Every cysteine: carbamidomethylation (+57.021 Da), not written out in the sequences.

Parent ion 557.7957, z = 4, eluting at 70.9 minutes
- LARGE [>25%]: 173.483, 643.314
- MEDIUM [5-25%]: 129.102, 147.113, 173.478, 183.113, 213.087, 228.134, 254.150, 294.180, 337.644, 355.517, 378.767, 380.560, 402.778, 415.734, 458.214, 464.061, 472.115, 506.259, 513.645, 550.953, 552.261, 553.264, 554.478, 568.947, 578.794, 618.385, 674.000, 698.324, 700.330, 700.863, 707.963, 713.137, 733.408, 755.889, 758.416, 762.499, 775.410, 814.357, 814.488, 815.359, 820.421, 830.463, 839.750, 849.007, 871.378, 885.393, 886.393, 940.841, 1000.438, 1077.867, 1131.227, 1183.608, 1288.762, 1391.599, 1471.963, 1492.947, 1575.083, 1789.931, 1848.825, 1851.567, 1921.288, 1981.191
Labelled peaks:
| m/z | ion |
|---|---|
| 147.113 | y1 +K |
| 618.385 | y6 |
| 733.408 | y7 +D |
| 830.463 | y8 +P |
| 415.734 | y8²⁺ |
| 578.794 | b11²⁺ |
| 643.314 | b12²⁺ +E |
| 129.102 | y1-H2O |
| 228.134 | b5-H2O²⁺ |
Rank 1: KVSASVATHM[+15.9949]QELPDLTGSIK
Estimated probability: 90%
Not ruled out: none
Modifications: oxidation on M10
Calculated monoisotopic mass: 2227.1518 Da
Intensity explained: 18%
Backbone bonds with an ion: 6 of 20
Protein match: Uncharacterized protein (CHLRE_01g047800v5, A8HN52)
Measured neutral mass: 2227.154 Da
Order not fixed by the main ion series: K1-Q11, L16-I20

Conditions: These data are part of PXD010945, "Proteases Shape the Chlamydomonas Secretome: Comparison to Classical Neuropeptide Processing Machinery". Derived from Chlamydomonas reinhardtii. The sample: material: soluble secretome of mating gametes; extract: SDS-PAGE gel slice, tryptic digest. Proteins were cut into peptides with trypsin. Which instrument and fragmentation? Orbitrap Fusion and HCD.